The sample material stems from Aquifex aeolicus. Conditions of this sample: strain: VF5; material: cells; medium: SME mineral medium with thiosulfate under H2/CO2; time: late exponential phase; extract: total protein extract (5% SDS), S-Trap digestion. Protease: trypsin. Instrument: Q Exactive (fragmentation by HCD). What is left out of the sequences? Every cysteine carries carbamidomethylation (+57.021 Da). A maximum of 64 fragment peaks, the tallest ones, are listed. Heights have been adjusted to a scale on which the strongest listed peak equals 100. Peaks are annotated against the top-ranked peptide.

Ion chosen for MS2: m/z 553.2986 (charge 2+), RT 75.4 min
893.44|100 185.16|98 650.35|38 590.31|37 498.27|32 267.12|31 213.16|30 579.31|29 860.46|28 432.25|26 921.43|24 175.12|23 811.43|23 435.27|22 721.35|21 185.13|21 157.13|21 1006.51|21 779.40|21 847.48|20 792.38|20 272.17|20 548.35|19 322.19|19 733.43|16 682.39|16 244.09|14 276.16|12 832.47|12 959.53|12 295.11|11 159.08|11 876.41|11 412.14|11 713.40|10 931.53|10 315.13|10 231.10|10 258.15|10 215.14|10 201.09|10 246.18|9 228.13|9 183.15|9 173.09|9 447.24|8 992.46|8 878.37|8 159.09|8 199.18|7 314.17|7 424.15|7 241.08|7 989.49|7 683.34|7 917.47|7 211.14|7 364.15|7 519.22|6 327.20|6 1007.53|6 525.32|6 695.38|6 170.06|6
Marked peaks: 893.44 y8; 185.16 a2; 650.35 y6; 213.16 b2; 579.31 y5; 432.25 y4; 1006.51 y9; 779.40 y7; 276.16 y2; 876.41 y8-NH3; 315.13 NEA internal; 258.15 y2-H2O; 989.49 y9-NH3; 327.20 b3
Peptide matches:
#1 VLNEAFGVEK - 0.99
Chemical formula: C50H80N12O16
Share of listed intensity explained: 38%
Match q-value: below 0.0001
Protein: Glyceraldehyde-3-phosphate dehydrogenase (gap, O67161)
Protein positions: 163-172
Organism: Aquifex aeolicus
Neutral mass: 1104.583 Da
Residues whose order the peaks leave open: G7-V8, E9-K10